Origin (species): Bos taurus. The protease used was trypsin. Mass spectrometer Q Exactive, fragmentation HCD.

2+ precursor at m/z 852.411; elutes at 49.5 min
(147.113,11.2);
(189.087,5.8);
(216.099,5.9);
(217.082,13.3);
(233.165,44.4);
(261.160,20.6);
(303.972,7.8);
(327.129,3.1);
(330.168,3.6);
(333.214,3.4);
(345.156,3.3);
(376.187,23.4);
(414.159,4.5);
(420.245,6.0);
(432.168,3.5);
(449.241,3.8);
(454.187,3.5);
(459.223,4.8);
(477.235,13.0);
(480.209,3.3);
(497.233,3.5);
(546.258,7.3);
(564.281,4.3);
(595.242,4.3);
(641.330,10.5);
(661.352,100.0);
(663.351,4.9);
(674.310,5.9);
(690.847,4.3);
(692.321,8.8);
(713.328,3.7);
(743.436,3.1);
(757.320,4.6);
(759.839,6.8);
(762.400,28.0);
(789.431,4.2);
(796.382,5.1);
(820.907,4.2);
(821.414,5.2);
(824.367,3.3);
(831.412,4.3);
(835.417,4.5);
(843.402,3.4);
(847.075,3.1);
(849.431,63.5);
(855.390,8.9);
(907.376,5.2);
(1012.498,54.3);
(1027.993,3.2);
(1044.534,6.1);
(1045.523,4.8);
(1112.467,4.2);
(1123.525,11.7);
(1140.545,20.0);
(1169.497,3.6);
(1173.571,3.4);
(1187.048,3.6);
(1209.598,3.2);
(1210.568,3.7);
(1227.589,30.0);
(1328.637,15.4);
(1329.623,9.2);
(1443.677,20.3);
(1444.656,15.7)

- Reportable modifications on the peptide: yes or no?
  Nope.

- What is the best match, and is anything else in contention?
  1. FLDTSQYSTPGSSSVK	almost certain, 99%

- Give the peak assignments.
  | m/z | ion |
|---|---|
| 147.113 | y(1) +K |
| 333.214 | y(3) +SV |
| 420.245 | y(4) +S |
| 661.352 | y(7) +PGS |
| 762.400 | y(8) +T |
| 849.431 | y(9) +S |
| 1012.498 | y(10) +Y |
| 1140.545 | y(11) +Q |
| 1227.589 | y(12) +S |
| 1328.637 | y(13) +T |
| 261.160 | b(2) +FL |
| 376.187 | b(3) +D |
| 477.235 | b(4) +T |
| 692.321 | b(6) +SQ |
| 855.390 | b(7) +Y |
| 1123.525 | y(11)-NH3 |
| 1210.568 | y(12)-NH3 |
| 713.328 | y(14)-H2O++ |
| 459.223 | b(4)-H2O |
| 546.258 | b(5)-H2O |
| 674.310 | b(6)-H2O |
| 233.165 | a(2) |
| 449.241 | a(4) |
| 843.402 | parent-H2O++ |
| 189.087 | int. TS |
| 216.099 | int. SQ |
| 217.082 | int. DT |
| 330.168 | int. LDT |
| 480.209 | int. TSQY |

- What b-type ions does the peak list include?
  b2, b3, b4, b6 and b7.

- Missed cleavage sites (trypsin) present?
  Zero missed sites.

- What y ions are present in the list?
  y1, y3, y4, y7, y8, y9, y10, y11, y12 and y13.